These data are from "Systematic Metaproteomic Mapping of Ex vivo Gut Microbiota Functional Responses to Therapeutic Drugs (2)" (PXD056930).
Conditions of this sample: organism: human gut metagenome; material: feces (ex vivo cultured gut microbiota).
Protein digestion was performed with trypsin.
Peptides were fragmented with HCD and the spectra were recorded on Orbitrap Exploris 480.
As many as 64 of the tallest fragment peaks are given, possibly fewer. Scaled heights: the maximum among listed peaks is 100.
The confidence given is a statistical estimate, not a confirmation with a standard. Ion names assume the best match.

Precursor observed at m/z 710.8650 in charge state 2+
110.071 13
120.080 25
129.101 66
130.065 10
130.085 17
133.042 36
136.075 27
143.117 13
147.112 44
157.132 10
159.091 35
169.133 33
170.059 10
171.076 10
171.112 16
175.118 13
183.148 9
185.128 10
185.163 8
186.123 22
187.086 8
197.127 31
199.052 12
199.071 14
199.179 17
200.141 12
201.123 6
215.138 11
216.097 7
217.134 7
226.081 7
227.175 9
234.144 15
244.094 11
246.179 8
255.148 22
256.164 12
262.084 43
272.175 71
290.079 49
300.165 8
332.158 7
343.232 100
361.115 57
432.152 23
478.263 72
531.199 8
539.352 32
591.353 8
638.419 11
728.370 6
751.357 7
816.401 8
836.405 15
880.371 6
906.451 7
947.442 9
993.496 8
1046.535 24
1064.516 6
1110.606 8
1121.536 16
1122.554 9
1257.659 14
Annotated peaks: 120.080 = imm(F), 129.101 = y1-H2O, 130.085 = y1-NH3, 147.112 = y1, 159.091 = imm(W), 234.144 = y2, 272.175 = a2, 300.165 = b2, 332.158 = internal PFS, 478.263 = y4, 591.353 = y5, 906.451 = y8, 1121.536 = y10
Top hit: WINTDAEIPFSK - fairly confident
Modified residues: none | Mass error: +8.5 ppm | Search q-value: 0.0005 | Observed mass: 1419.715 Da